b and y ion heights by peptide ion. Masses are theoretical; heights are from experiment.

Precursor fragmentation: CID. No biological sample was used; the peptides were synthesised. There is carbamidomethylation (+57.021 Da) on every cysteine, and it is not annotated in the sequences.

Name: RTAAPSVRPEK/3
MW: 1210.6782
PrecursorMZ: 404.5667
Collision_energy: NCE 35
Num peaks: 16
129.582 5 b2++
147.113 6 y1
314.692 1 y5++
329.193 6 b3
373.208 9 y3
400.230 15 b4
420.246 8 b8++
442.253 1 y8++
468.772 4 b9++
528.296 2 y10++
529.309 5 y4
533.294 100 b10++
584.315 3 b6
628.378 5 y5
715.410 6 y6
812.462 3 y7

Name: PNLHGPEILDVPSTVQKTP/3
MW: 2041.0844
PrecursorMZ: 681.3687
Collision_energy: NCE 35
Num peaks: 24
217.118 1 y2
345.213 1 y3
429.727 6 b8++
473.272 2 y4
478.774 2 y9++
486.269 4 b9++
543.783 12 b10++
593.317 28 b11++
616.320 1 b6
641.843 3 b12++
649.372 4 y12++
673.388 2 y6
735.883 2 b14++
785.417 4 b15++
849.446 12 b16++
857.473 12 y8
858.447 7 b8
859.460 2 y16++
913.494 24 b17++
916.002 2 y17++
956.541 5 y9
964.018 100 b18++
1086.558 2 b10
1185.626 6 b11

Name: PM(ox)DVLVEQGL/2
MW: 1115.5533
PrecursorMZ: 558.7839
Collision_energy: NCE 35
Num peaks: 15
189.123 4 y2
245.095 2 b2
317.182 4 y3
360.122 2 b3
446.225 61 y4
459.191 7 b4
545.293 12 y5
572.275 9 b5
658.377 6 y6
671.343 100 b6
757.445 2 y7
800.386 10 b7
872.472 1 y8
928.444 7 b8
985.466 4 b9

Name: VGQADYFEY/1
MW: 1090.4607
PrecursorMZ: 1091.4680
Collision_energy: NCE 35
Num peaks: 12
311.124 2 y2
356.193 3 b4
458.192 2 y3
471.220 14 b5
621.255 5 y4
634.283 32 b6
736.282 12 y5
781.352 48 b7
807.320 3 y6
910.394 100 b8
935.378 5 y7
992.400 3 y8

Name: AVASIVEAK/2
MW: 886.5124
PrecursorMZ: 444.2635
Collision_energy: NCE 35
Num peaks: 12
171.113 26 b2
218.150 6 y2
242.150 7 b3
329.182 4 b4
347.193 5 y3
359.211 4 y7++
541.334 3 b6
559.345 5 y5
646.377 17 y6
670.377 2 b7
717.414 100 y7
741.414 2 b8

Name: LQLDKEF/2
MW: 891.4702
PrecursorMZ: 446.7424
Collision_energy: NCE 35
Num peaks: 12
166.086 6 y1
242.150 45 b2
355.234 8 b3
364.203 2 b6++
390.200 6 y6++
423.224 5 y3
470.261 2 b4
538.251 16 y4
598.356 2 b5
651.335 100 y5
727.398 11 b6
779.393 3 y6

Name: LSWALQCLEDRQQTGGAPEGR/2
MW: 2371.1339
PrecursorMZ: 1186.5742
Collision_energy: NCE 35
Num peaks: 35
458.240 12 b4
529.273 4 y5
571.324 3 b5
578.794 25 y11++
586.294 6 y6
636.308 6 y12++
643.316 11 y7
699.382 7 b6
700.829 3 y13++
744.363 10 y8
750.867 2 b12++
757.371 2 y14++
814.896 2 b13++
837.387 6 y15++
859.413 3 b7
872.422 7 y9
893.931 1 b15++
901.416 4 y16++
957.960 4 y17++
972.497 2 b8
993.477 6 y18++
1000.481 41 y10
1086.516 10 y19++
1101.540 4 b9
1130.032 3 y20++
1156.582 100 y11
1216.567 13 b10
1271.609 15 y12
1372.668 12 b11
1500.726 5 b12
1628.785 9 b13
1729.833 5 b14
1786.854 5 b15
1843.876 5 b16
1914.913 21 y17

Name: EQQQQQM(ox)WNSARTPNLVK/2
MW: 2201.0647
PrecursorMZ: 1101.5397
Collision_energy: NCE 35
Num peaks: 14
570.361 60 y5
671.409 20 y6
827.510 60 y7
898.547 40 y8
972.989 40 y16++
978.953 20 b16++
985.579 60 y9
1028.487 100 b17++
1037.018 100 y17++
1285.701 60 y11
1432.737 40 y12
1531.671 40 b12
1560.795 20 y13
1632.718 60 b13

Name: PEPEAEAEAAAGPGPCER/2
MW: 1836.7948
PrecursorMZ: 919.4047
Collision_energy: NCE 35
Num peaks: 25
453.198 3 b4
524.235 4 b5
561.245 8 y4
618.266 3 y5
653.278 8 b6
715.319 54 y6
724.315 7 b7
772.341 100 y7
806.357 88 y16++
843.378 49 y8
853.357 13 b8
870.878 2 y17++
914.415 2 y9
924.395 2 b9
985.452 28 y10
995.432 19 b10
1066.469 42 b11
1114.495 19 y11
1123.490 23 b12
1185.532 22 y12
1277.564 3 b14
1314.574 10 y13
1385.611 7 y14
1611.707 7 y16
1663.690 3 b17

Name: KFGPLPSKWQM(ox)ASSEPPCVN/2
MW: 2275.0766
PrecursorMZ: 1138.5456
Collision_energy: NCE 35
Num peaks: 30
489.213 4 y4
543.329 8 b5
586.265 100 y5
715.308 2 y6
727.414 3 b7
802.340 1 y7
845.917 2 b15++
855.509 6 b8
867.385 2 y15++
889.372 3 y8
894.443 5 b16++
942.969 4 b17++
960.409 3 y9
972.453 2 y17++
1000.964 3 y18++
1022.985 17 b18++
1041.588 12 b9
1072.519 71 b19++
1074.498 5 y19++
1107.445 29 y10
1169.647 7 b10
1235.503 1 y11
1316.682 4 b11
1387.719 7 b12
1421.582 2 y12
1474.751 5 b13
1561.783 6 b14
1690.826 83 b15
1733.762 6 y15
1787.879 3 b16

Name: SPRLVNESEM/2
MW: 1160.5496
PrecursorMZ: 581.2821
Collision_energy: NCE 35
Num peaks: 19
185.092 1 b2
279.101 9 y2
341.193 6 b3
366.133 13 y3
398.719 6 b7++
442.235 13 b8++
454.277 6 b4
489.240 17 y8++
495.176 7 y4
506.757 100 b9++
553.346 63 b5
609.218 17 y5
667.389 14 b6
708.287 4 y6
796.431 40 b7
821.371 5 y7
883.463 32 b8
977.472 1 y8
1012.506 50 b9

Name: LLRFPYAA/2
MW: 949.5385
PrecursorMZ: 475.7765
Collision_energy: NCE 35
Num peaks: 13
161.092 5 y2
227.175 2 b2
314.202 2 b5++
324.155 1 y3
383.277 4 b3
395.734 7 b6++
421.208 4 y4
431.253 100 b7++
530.345 3 b4
568.277 2 y5
724.378 9 y6
790.461 22 b6
861.498 5 b7

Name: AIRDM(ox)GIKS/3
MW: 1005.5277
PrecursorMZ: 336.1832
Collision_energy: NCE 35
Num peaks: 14
106.050 2 y1
171.118 2 b3++
185.128 10 b2
228.632 2 b4++
234.145 2 y2
276.147 3 y5++
302.150 7 b5++
330.660 44 b6++
404.250 10 y4
411.711 100 y7++
451.250 3 b8++
456.257 3 b4
468.253 25 y8++
551.286 2 y5